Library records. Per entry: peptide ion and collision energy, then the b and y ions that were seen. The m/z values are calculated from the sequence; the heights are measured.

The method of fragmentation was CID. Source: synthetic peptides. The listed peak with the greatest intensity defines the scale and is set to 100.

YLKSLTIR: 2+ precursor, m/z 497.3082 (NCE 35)
[175.119 4] <y(1)>
[277.155 11] <b(2)>
[288.203 2] <y(2)>
[295.187 1] <y(5) 2+>
[303.186 1] <b(5) 2+>
[359.235 76] <y(6) 2+>
[389.251 11] <y(3)>
[405.250 5] <b(3)>
[410.252 1] <b(7) 2+>
[415.777 16] <y(7) 2+>
[492.282 5] <b(4)>
[502.335 9] <y(4)>
[589.367 100] <y(5)>
[605.366 4] <b(5)>
[706.413 1] <b(6)>
[717.462 73] <y(6)>
[819.497 3] <b(7)>
[830.546 3] <y(7)>

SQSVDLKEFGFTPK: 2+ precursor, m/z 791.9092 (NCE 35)
[244.166 30] <y(2)>
[303.130 11] <b(3)>
[345.213 25] <y(3)>
[402.198 2] <b(4)>
[413.211 1] <y(7) 2+>
[444.227 3] <b(8) 2+>
[477.258 1] <y(8) 2+>
[492.282 6] <y(4)>
[517.225 19] <b(5)>
[533.800 14] <y(9) 2+>
[546.272 3] <b(10) 2+>
[549.303 33] <y(5)>
[591.314 15] <y(10) 2+>
[619.806 6] <b(11) 2+>
[630.309 13] <b(6)>
[640.848 34] <y(11) 2+>
[670.330 6] <b(12) 2+>
[684.364 63] <y(12) 2+>
[696.372 66] <y(6)>
[718.856 5] <b(13) 2+>
[748.393 11] <y(13) 2+>
[758.404 11] <b(7)>
[825.414 85] <y(7)>
[887.447 33] <b(8)>
[953.509 87] <y(8)>
[1034.515 24] <b(9)>
[1066.593 99] <y(9)>
[1091.537 7] <b(10)>
[1181.620 100] <y(10)>
[1238.605 22] <b(11)>
[1280.688 25] <y(11)>
[1339.653 65] <b(12)>
[1367.721 53] <y(12)>
[1436.706 5] <b(13)>

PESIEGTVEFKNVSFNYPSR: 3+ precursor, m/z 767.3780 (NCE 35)
[227.103 11] <b(2)>
[262.151 3] <y(2)>
[314.135 17] <b(3)>
[359.204 23] <y(3)>
[392.193 1] <y(6) 2+>
[427.219 11] <b(4)>
[435.709 2] <y(7) 2+>
[485.243 1] <y(8) 2+>
[522.267 16] <y(4)>
[542.265 1] <y(9) 2+>
[556.261 20] <b(5)>
[606.312 16] <y(10) 2+>
[609.306 4] <b(11) 2+>
[613.283 5] <b(6)>
[636.310 21] <y(5)>
[666.328 13] <b(12) 2+>
[679.846 48] <y(11) 2+>
[714.330 7] <b(7)>
[715.862 15] <b(13) 2+>
[744.367 17] <y(12) 2+>
[759.378 8] <b(14) 2+>
[783.378 32] <y(6)>
[793.902 5] <y(13) 2+>
[813.399 8] <b(8)>
[832.912 3] <b(15) 2+>
[844.426 13] <y(14) 2+>
[870.410 100] <y(7)>
[872.936 62] <y(15) 2+>
[889.933 3] <b(16) 2+>
[937.458 92] <y(16) 2+>
[942.441 12] <b(9)>
[969.479 22] <y(8)>
[971.465 10] <b(17) 2+>
[994.000 43] <y(17) 2+>
[1019.991 4] <b(18) 2+>
[1063.507 3] <b(19) 2+>
[1083.522 41] <y(9)>
[1089.510 9] <b(10)>
[1211.617 5] <y(10)>
[1217.605 11] <b(11)>
[1331.648 1] <b(12)>
[1358.685 4] <y(11)>
[1430.716 2] <b(13)>
[1487.728 2] <y(12)>
[1517.748 1] <b(14)>
[1586.796 1] <y(13)>
[1664.817 1] <b(15)>
[1744.865 1] <y(15)>

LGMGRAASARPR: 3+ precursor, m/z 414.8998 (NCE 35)
[171.113 8] <b(2)>
[175.119 12] <y(1)>
[214.640 4] <y(3) 2+>
[250.159 7] <y(4) 2+>
[258.142 5] <b(5) 2+>
[272.172 18] <y(2)>
[293.660 5] <b(6) 2+>
[293.675 5] <y(5) 2+>
[302.153 8] <b(3)>
[359.175 2] <b(4)>
[364.712 22] <y(7) 2+>
[372.695 3] <b(8) 2+>
[442.762 5] <y(8) 2+>
[471.273 12] <y(9) 2+>
[486.264 16] <b(10) 2+>
[499.310 31] <y(4)>
[515.276 12] <b(5)>
[534.790 25] <b(11) 2+>
[536.793 69] <y(10) 2+>
[565.304 100] <y(11) 2+>
[586.313 7] <b(6)>
[586.342 7] <y(5)>
[657.350 5] <b(7)>
[657.379 5] <y(6)>
[728.416 1] <y(7)>
[744.382 1] <b(8)>
[815.419 2] <b(9)>

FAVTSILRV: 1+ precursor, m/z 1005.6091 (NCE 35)
[318.181 4] <b(3)>
[387.271 7] <y(3)>
[419.229 6] <b(4)>
[500.355 16] <y(4)>
[506.261 7] <b(5)>
[587.388 9] <y(5)>
[619.345 11] <b(6)>
[688.435 6] <y(6)>
[732.429 6] <b(7)>
[787.504 5] <y(7)>
[858.541 5] <y(8)>
[888.530 100] <b(8)>